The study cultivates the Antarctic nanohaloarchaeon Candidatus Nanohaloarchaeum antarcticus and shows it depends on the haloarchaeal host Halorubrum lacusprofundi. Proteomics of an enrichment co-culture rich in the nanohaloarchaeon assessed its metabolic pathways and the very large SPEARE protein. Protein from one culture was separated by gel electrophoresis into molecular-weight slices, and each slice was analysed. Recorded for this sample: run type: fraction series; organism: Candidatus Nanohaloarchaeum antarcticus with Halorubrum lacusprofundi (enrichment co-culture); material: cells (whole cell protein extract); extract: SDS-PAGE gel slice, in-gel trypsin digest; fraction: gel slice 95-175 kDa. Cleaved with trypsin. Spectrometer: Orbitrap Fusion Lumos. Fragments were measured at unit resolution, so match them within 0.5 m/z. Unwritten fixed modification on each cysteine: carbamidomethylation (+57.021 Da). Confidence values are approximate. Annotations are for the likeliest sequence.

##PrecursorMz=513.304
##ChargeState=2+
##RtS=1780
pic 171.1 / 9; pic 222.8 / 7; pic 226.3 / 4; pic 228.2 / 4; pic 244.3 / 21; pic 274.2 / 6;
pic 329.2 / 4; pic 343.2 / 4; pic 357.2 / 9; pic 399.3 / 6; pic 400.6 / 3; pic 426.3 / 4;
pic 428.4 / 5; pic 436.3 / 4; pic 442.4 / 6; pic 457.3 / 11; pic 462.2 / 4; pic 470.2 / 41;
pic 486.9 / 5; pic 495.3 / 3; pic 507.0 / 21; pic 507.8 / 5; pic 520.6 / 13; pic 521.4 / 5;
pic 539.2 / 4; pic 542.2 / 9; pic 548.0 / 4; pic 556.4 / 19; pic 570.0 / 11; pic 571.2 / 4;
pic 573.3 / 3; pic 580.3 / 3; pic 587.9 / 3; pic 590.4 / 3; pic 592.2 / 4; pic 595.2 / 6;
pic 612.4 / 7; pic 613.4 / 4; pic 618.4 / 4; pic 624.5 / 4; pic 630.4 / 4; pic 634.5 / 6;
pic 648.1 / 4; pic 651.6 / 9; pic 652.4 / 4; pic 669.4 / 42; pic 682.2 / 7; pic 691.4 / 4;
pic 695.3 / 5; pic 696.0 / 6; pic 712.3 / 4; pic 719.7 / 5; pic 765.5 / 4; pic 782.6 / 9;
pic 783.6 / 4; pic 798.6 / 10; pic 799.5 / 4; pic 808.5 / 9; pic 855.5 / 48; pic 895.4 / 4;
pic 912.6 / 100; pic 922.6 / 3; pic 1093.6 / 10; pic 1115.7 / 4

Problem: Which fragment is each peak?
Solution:
* 244.3 = y2 +PK
* 343.2 = y3 +V
* 457.3 = y4 +N
* 556.4 = y5 +V
* 669.4 = y6 +L
* 798.6 = y7 +E
* 855.5 = y8 +G
* 428.4 = y8^2+
* 912.6 = y9 +G
* 171.1 = b2 +LG
* 228.2 = b3 +G
* 357.2 = b4 +E
* 470.2 = b5 +L
* 782.6 = b8 +VNV
* 226.3 = y2-H2O
* 765.5 = b8-NH3
* 329.2 = a4
* 783.6 = b8 M+1
* 799.5 = y7 M+1

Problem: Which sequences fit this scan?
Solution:
1) LGGELVNVPK | 0.99